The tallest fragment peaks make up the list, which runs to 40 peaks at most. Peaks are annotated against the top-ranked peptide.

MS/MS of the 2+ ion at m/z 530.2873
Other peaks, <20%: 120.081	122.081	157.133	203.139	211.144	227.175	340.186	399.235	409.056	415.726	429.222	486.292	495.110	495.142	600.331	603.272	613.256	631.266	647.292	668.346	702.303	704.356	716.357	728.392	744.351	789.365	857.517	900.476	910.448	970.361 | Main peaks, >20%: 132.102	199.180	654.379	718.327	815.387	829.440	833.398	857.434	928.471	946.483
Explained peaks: y1 at 132.102; y2 at 203.139; y6 at 704.356; y7 at 833.398; y8 at 946.483; b2 at 227.175; b6 at 728.392; b7 at 857.434; b7^2 at 429.222; b8 at 928.471; y7-18 at 815.387; a2 at 199.180; a7 at 829.440; a8 at 900.476; int LER at 399.235
Candidate sequences:
* LLERESEAL (prob. 99%)
Theoretical neutral mass: 1058.5608 Da
Precursor mass error: -0.7 ppm
Order taken from the database: R4-S6

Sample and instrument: Sample from Spironucleus salmonicida. Recorded for this sample: extract: native anti-HA co-immunoprecipitation eluate. enzyme=trypsin. Mass spectrometer: Orbitrap Fusion Lumos.